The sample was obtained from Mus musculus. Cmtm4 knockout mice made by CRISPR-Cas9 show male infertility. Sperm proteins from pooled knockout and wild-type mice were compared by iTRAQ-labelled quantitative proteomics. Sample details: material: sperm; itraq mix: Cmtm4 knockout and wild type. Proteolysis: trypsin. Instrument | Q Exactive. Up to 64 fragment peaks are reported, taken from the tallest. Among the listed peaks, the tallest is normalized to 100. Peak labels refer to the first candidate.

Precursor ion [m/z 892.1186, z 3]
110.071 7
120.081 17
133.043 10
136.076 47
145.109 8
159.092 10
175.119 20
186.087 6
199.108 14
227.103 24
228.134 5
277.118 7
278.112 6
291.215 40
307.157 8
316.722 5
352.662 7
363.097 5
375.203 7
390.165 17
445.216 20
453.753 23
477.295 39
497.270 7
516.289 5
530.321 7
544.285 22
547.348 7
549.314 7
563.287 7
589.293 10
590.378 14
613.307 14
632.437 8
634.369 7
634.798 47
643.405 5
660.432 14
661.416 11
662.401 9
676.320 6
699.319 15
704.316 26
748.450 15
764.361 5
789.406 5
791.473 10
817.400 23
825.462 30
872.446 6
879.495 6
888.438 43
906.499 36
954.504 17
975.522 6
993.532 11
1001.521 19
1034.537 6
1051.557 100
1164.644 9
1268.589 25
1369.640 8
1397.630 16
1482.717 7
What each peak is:
175.12 y1
549.31 y4
662.40 y5
825.46 y6
954.50 y7
1051.56 y8
1164.64 y9
547.35 b3
660.43 b4
791.47 b5
906.50 b6
453.75 b6(2+)
993.53 b7
497.27 b7(2+)
1268.59 b9
634.80 b9(2+)
1397.63 b10
699.32 b10(2+)
1034.54 y8-NH3
530.32 b3-NH3
643.41 b4-NH3
975.52 b7-H2O
632.44 a4
1369.64 a10
199.11 PE-CO internal
227.10 PE internal
228.13 LN internal
363.10 DSC(+57.02) internal
375.20 LNF internal
390.17 PEY internal
764.36 PEYLNF internal
120.08 immonium F
133.04 immonium C(cam)
136.08 immonium Y
145.11 cleaved tag
Peptide call: (+144.10)-RVFIMDSC(+57.02)DELIPEYLNFIR, 99%
Chemical formula: C118[13C]3H188N29[15N]O34S2
Calculated mass: 2673.3417 Da
Error: -2.9 ppm
Matched intensity: 60%
Cleavages seen: 14 of 19
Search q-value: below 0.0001
Organism: Mus musculus
Residues whose order the peaks leave open: R1-F3, C8-D9, N17-I19